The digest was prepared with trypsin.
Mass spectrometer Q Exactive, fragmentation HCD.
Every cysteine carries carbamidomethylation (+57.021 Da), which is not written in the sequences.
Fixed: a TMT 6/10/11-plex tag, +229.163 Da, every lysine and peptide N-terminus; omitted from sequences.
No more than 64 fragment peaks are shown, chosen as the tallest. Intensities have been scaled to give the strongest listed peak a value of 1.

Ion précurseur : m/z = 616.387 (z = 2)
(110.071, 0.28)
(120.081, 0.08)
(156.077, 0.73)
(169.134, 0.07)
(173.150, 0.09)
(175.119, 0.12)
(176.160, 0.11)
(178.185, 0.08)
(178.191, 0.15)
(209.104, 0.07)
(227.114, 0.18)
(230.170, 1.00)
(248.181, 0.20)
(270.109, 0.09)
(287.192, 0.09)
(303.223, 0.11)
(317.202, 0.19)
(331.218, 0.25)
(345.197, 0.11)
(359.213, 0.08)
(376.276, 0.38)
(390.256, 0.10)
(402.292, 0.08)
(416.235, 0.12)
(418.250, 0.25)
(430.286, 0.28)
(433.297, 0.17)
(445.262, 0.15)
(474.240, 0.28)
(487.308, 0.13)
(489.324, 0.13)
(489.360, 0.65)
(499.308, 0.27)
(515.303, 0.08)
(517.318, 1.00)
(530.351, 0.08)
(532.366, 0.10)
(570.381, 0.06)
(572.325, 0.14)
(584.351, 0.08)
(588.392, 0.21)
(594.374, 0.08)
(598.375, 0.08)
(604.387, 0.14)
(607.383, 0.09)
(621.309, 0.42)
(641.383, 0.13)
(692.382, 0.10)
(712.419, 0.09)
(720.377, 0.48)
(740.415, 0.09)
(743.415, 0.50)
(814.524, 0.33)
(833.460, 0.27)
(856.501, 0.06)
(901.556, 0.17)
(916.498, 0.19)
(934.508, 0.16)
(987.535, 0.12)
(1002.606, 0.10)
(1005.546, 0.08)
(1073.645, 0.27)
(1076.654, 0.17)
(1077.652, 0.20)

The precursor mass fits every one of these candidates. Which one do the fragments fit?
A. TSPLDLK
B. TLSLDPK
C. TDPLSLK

A
The b and y ion matches total 10 for A, 4 for B and 6 for C.

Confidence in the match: high
Labelled peaks:
230.17 → whole tag
489.36 → y2
743.42 → b5
376.28 → y1
814.52 → y5
331.22 → b1
418.25 → b2
901.56 → y6
604.39 → y3
487.31 → a3
303.22 → a1
390.26 → a2
607.38 → parent-H2O++
515.30 → b3
856.50 → b6